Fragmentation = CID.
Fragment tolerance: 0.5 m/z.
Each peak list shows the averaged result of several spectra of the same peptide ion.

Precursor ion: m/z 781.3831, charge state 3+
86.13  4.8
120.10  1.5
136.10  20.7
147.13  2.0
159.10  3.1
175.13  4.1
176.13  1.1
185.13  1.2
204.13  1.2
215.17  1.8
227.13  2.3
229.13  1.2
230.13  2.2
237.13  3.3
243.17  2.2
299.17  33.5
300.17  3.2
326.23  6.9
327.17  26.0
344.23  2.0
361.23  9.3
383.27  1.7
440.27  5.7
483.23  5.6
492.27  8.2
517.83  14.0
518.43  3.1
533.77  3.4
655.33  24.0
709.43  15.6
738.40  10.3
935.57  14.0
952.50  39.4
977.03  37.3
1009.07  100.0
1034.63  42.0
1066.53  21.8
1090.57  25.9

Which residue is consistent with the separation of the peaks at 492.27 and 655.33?
Gap of 163.06 observed, consistent with residue mass 163.06 for tyrosine (Y).

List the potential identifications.
1. YYILRPEVIETYM[+15.9949]YMWR: secure, 99%

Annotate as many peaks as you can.
175.13 (y1), 361.23 (y2), 492.27 (y3), 655.33 (y4), 483.23 (y6^2), 1066.53 (y7), 533.77 (y7^2), 327.17 (b2), 440.27 (b3), 709.43 (b5), 935.57 (b7), 1034.63 (b8), 517.83 (b8^2), 344.23 (y2-NH3), 299.17 (a2), 86.13 (imm L/I), 136.10 (imm Y), 159.10 (imm W)

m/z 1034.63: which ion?
It is b8 at m/z 1034.63: the first 8 residues (YYILRPEV), charge 1+.

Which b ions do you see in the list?
b2, b3, b5, b7 and b8.

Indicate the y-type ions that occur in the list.
y1, y2, y3, y4, y6 and y7.